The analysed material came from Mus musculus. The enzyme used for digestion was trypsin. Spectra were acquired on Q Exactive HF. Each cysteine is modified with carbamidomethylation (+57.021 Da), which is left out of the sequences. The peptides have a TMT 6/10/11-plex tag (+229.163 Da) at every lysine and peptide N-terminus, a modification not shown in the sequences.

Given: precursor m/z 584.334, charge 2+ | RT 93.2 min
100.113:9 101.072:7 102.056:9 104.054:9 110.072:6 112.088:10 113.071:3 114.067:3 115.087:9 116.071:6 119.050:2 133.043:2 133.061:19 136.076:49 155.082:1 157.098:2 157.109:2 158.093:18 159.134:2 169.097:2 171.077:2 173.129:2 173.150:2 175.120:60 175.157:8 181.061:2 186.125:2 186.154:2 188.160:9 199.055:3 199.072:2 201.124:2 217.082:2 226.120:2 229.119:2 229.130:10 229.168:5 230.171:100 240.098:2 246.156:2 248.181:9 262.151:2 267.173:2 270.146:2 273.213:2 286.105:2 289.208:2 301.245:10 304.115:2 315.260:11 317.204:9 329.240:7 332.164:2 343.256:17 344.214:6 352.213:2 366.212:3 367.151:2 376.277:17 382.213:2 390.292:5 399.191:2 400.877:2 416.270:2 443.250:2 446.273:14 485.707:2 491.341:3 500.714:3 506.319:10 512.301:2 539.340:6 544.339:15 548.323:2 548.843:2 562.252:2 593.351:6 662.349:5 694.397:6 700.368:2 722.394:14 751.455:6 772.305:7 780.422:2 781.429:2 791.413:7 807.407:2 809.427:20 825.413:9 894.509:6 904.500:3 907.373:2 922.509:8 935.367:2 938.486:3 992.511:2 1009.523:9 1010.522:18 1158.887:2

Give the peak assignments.
Imm-E at 102.06; Imm-R-NH3 at 112.09; Imm-Y at 136.08; y1-H2O at 157.11; y1-NH3 at 158.09; y1 at 175.12; y2-NH3 at 229.13; whole tag at 230.17; y2 at 246.16; internal SES-H2O at 286.11; internal SES at 304.12; a1 at 315.26; b1 at 343.26; y4 at 446.27; b2 at 506.32; b3 at 593.35; y6 at 662.35; a4 at 694.40; b4 at 722.39; a5 at 781.43; b5-H2O at 791.41; y7-H2O at 807.41; b5 at 809.43; y7 at 825.41; b6-H2O at 904.50; b6 at 922.51

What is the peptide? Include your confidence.
LYSESLAR - 0.99

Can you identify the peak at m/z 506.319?
The identity of the m/z 506.319 peak is b2: the first 2 residues (LY), charge 1+.

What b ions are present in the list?
b1, b2, b3, b4, b5 and b6.